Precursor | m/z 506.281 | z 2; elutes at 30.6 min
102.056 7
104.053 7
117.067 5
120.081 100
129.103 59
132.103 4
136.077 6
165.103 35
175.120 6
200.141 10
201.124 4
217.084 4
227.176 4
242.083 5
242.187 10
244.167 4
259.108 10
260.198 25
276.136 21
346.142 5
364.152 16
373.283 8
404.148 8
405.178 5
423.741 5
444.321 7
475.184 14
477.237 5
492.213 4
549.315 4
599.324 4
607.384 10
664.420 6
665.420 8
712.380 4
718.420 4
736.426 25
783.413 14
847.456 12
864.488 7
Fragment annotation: y1 132.103; y2 260.198; y3 373.283; y4 444.321; y5 607.384; y6 736.426; y7 864.488; b2 276.136; b3 405.178; y2-H2O 242.187; y6-H2O 718.420; y7-NH3 847.456; y7-H2O++ 423.741; b2-NH3 259.108; internal EYA-H2O 346.142; internal EYA 364.152; internal EYAL 477.237; internal QEYA 492.213; Imm-E 102.056; Imm-F 120.081; Imm-Y 136.077
Best match: FQEYALKL
Reliability: very high, 99%
Competing matches: none found
Elemental formula: C49H74N10O13; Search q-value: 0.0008; Order not shown by the fragments: none

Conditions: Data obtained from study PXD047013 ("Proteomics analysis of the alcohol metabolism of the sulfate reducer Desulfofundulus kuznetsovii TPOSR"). Organism(s): Desulfofundulus sp. TPOSR. Conditions of this sample: strain: TPOSR (DSM 110707); genome: GCF_011393055.1; material: cells; treatment: lactate (20 mM) as electron donor; time: mid-exponential phase. Proteolysis was carried out with trypsin. The fragmentation method was HCD, and the measurements were made on Orbitrap Exploris 480.